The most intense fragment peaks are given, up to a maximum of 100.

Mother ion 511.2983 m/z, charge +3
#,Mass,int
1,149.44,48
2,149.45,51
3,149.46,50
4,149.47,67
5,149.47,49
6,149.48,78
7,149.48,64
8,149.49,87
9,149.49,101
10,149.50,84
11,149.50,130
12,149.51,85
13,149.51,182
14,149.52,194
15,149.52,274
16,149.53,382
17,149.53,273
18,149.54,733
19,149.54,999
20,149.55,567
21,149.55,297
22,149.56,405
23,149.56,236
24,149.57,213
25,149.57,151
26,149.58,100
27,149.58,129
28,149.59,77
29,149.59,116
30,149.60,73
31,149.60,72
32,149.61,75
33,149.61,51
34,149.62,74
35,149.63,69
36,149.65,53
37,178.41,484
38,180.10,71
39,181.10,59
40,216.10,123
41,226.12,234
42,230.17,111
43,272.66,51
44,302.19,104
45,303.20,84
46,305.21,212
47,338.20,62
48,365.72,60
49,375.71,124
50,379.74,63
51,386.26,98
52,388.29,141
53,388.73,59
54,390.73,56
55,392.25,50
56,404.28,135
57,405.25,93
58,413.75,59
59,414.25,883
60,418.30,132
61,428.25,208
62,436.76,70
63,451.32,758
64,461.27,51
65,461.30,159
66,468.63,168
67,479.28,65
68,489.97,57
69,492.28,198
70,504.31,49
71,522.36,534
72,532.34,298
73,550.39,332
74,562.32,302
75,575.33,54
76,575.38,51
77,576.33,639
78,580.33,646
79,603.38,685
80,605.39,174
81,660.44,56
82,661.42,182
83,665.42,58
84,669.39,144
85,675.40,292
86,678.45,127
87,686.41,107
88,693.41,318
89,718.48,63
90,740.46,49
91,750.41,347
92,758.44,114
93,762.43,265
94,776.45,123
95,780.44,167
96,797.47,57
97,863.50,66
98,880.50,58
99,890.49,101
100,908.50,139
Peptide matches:
- (+304.21)-INAM(+15.99)LM(+15.99)AK(+304.21), firm
Elemental formula: C54[13C]14H120N12[15N]4O18S2 | Calculated mass: 1530.8759 Da | Precursor error: -1.8 ppm | Share of listed intensity explained: 20% | Bonds covered: 7 of 7 | Taxon: Homo sapiens | Precursor neutral mass: 1530.873 Da | Residues whose order the peaks leave open: none
Matched peaks: tag ion 305.21; b1 418.30; y1 451.32; parent-64^3+ 489.97; y2 522.36; b2 532.34; a3 575.38; b3 603.38; y3-64 605.39; y3 669.39; b4-64 686.41; y4-64 718.48; b4 750.41; b5 863.50

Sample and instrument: The sample was taken from Homo sapiens. Experimental condition: strain: HCT116; material: cell lysate; extract: soluble fraction after 48-58 °C heat gradient; multiplexed treatments: water control, O-acetyl-ADP-ribose, ADP-ribose, nicotinamide, NAD, AMP (1 mM each). Digest: trypsin. For these measurements the instrument was Orbitrap Fusion Lumos and fragmentation was done by HCD.